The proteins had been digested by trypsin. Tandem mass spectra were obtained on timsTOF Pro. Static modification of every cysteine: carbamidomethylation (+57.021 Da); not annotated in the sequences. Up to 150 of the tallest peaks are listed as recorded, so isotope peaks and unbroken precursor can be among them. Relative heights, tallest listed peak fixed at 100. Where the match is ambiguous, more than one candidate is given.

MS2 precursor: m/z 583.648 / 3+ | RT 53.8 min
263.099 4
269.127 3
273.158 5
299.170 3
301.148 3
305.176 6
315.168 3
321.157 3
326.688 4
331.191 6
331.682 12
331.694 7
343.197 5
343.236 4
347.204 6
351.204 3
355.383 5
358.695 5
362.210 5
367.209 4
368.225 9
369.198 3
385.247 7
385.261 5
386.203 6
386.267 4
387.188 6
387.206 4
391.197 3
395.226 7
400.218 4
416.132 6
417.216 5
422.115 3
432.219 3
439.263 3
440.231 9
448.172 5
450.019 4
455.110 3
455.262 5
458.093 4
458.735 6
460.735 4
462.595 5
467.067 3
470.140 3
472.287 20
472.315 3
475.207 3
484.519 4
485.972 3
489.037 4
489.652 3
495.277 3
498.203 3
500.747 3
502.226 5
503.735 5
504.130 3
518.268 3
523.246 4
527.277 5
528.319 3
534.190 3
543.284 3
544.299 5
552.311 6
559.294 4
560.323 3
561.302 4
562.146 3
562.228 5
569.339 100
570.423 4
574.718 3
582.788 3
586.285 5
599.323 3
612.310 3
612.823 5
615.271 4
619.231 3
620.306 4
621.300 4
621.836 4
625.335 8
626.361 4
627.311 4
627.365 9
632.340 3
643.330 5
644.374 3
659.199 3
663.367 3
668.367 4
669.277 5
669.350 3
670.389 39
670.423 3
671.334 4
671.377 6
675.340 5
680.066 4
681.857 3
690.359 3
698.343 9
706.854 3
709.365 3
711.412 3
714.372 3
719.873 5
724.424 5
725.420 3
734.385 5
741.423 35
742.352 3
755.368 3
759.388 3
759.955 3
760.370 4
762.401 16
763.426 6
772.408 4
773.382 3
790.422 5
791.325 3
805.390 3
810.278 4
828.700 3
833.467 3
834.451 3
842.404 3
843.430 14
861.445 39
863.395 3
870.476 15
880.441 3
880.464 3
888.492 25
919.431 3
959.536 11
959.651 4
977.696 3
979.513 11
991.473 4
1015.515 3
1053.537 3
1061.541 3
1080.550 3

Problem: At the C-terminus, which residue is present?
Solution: The residue is arginine (R).

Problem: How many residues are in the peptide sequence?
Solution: A total of 16 residues.

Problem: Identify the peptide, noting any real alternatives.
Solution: FKDVATQAFATPSPIR (0.99)

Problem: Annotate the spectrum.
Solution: 385.261 y3 +PIR, 472.287 y4 +S, 569.339 y5 +P, 670.389 y6 +T, 741.423 y7 +A, 888.492 y8 +F, 959.536 y9 +A, 544.299 y10++ +Q, 391.197 b3 +FKD, 561.302 b5 +VA, 331.682 b6++ +T, 861.445 b8 +QA, 368.225 y3-NH3, 455.262 y4-NH3, 552.311 y5-NH3, 326.688 y6-H2O++, 362.210 y7-H2O++, 870.476 y8-H2O, 621.836 y12-NH3++, 543.284 b5-H2O, 772.408 b7-H2O, 773.382 b7-NH3, 843.430 b8-H2O, 1061.541 b10-H2O, 301.148 int(ATQ), 343.197 int(KDV), 387.188 int(DVAT), 395.226 int(PSPI), 400.218 int(VATQ), 417.216 int(FATP)

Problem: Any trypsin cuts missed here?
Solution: 1, on the C-terminal side of K2.

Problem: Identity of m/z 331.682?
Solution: m/z: 331.682 | Ion: b6++ | Description: the first 6 residues (FKDVAT), charge 2+